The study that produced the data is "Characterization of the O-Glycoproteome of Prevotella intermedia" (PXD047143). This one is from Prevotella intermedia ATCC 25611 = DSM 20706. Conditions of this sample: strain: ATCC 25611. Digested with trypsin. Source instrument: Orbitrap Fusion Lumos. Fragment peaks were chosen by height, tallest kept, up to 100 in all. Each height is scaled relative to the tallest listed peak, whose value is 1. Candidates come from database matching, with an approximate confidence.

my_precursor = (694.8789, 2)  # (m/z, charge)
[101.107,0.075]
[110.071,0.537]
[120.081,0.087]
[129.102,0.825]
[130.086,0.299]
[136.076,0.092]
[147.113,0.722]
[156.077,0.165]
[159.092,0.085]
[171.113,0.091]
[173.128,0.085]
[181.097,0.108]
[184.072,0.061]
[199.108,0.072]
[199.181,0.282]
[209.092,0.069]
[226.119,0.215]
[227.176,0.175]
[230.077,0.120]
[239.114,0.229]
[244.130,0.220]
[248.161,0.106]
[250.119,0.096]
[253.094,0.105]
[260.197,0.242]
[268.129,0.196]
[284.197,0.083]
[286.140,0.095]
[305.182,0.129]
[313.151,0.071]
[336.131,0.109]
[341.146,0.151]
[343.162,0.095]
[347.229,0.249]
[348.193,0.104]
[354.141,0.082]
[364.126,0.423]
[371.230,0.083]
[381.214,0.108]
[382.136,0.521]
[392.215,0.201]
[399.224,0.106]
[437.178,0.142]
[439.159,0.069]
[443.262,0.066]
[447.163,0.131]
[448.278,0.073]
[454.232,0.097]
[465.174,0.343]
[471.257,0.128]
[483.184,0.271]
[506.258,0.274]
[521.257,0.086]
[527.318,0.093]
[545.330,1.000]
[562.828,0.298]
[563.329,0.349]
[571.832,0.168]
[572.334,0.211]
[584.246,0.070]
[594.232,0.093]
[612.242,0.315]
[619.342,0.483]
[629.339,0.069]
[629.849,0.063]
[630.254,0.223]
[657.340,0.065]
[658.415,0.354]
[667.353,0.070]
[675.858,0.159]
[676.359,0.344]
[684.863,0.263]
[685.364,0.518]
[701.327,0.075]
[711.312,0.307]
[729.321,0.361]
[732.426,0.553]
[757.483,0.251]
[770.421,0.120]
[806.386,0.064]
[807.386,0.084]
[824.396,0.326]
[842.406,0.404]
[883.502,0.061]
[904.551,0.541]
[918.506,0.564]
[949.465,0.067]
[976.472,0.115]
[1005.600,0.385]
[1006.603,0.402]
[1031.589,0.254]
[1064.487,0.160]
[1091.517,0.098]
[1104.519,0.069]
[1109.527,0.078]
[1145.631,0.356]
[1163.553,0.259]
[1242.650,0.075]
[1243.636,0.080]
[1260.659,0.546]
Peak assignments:
y(1)	147.113
y(2)	248.161
y(3)	305.182
y(4)	392.215
y(5)	506.258
y(6)	619.342
y(7)	732.426
y(8)	918.506
y(9)	1031.589
y(10)	1145.631
y(11)	1260.659
b(2)	244.130
b(4)	471.257
b(5)	657.340
b(6)	770.421
b(7)	883.502
b(11)	1242.650
y(1)-H2O	129.102
y(1)-NH3	130.086
y(11)-NH3	1243.636
b(2)-H2O	226.119
b(3)-NH3	341.146
b(4)-NH3	454.232
a(1)	101.107
a(4)	443.262
a(5)	629.339
N(+0.98)NL internal	343.162
imm. W	159.092
Candidates, best first:
* KN(+0.98)NLWILNSGTK [0.99]
Modified residues: deamidation on N2
Elemental formula: C62H101N17O19
Precursor mass error: -2.0 ppm
Matched intensity: 32%
Bond coverage: 11 of 11
Measured neutral mass: 1387.743 Da